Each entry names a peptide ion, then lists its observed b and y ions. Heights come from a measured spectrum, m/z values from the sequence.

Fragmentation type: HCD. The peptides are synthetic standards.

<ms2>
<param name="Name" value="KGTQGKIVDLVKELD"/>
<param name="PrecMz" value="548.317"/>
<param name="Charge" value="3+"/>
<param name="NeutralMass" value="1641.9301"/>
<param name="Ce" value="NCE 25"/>
<mz>134.045 186.124 247.129 252.637 287.171 300.677 357.219 358.713 376.171 406.753 415.230 416.227 464.267 465.761 472.251 520.809 522.303 570.343 600.346 603.335 614.861 634.390 678.890 698.912 713.430 716.419 729.414 755.454 757.925 812.499 831.446 927.526 930.514 1043.598</mz>
<ab>40 8 31 9 3 9 54 4 5 100 12 2 81 15 8 40 7 38 50 61 5 19 3 55 22 44 9 37 74 6 76 3 29 4</ab>
<assignment>"y1+" "b2+" "y2+" "y4++" "b3+" "b6++" "b7++" "y6++" "y3+" "b8++" "b4+" "y7++" "b9++" "y8++" "b5+" "b10++" "y9++" "b11++" "b6+" "y5+" "y11++" "b12++" "y12++" "b13++" "b7+" "y6+" "y13++" "b14++" "y14++" "b8+" "y7+" "b9+" "y8+" "y9+"</assignment>
</ms2>

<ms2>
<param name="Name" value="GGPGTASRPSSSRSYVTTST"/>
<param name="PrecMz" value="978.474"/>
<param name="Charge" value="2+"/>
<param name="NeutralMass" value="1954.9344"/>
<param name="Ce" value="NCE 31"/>
<mz>207.098 441.209 599.800 643.316 684.342 714.857 724.847 774.382 793.892 875.429 918.945 921.453 955.459 1001.490 1198.592 1272.607</mz>
<ab>14 19 59 20 68 10 15 25 20 20 70 19 14 11 11 100</ab>
<assignment>"y2+" "b6+" "b13++" "b14++" "b8+" "y13++" "b15++" "b16++" "y15++" "b18++" "b19++" "y18++" "b11+" "y9+" "b13+" "y12+"</assignment>
</ms2>

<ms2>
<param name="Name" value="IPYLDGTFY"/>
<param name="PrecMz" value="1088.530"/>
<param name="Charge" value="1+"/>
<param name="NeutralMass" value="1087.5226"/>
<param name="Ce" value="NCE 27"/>
<mz>211.144 329.150 374.207 487.292 602.246 602.318 659.340 715.330 760.388 878.393 907.456 975.446</mz>
<ab>21 12 100 42 11 57 22 69 28 21 29 94</ab>
<assignment>"b2+" "y2+" "b3+" "b4+" "y5+" "b5+" "b6+" "y6+" "b7+" "y7+" "b8+" "y8+"</assignment>
</ms2>